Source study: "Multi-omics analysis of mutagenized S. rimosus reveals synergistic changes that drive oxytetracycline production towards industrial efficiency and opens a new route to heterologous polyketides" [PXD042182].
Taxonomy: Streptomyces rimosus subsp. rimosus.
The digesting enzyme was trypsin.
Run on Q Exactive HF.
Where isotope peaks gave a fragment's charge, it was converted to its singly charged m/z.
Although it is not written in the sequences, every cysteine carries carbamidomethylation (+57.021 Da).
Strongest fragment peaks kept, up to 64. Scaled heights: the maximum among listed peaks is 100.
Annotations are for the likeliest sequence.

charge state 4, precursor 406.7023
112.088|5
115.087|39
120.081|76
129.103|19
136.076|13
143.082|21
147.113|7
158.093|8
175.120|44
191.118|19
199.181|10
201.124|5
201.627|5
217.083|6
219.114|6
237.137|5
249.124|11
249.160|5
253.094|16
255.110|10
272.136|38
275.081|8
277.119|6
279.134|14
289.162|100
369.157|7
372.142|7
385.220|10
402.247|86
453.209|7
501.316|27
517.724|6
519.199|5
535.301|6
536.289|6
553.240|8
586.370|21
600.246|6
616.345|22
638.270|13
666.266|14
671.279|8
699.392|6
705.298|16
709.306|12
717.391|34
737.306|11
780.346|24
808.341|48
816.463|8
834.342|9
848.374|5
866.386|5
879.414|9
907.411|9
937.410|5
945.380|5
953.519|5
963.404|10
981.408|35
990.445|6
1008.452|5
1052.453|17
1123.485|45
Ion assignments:
y1 +R	175.120
y2 +N	289.162
y3 +L	402.247
y3²⁺	201.627
y4 +V	501.316
y5 +D	616.345
y6 +T	717.391
y7 +V	816.463
y8 +H	953.519
b2 +AA	143.082
b6	671.279
b7 +H	808.341
b8 +V	907.411
b9 +T	1008.452
b10 +D	1123.485
y1-NH3	158.093
y3-NH3	385.220
b3-H2O	272.136
b9-H2O	990.445
b10-H2O²⁺	553.240
a2	115.087
a7	780.346
a8	879.414
internal AF-CO	191.118
internal VT	201.124
internal TD	217.083
internal AF	219.114
internal HV	237.137
internal FE-CO	249.124
internal HD	253.094
internal FE	277.119
internal DHVT	453.209
internal EHDH	519.199
imm(R-NH3)	112.088
imm(F)	120.081
Assignment: AAFEHDHVTDVLNR
Estimated probability: 99%
Modified residues: none
Molecular formula: C70H106N22O23
Theoretical neutral mass: 1622.7801 Da
Intensity explained: 71%
Backbone bonds with an ion: 9 of 13
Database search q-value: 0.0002
Protein: Peptide chain release factor 1 (SRIMR7_36285, A0ABY3ZBE1)
Stretches of unproven order: F3-D6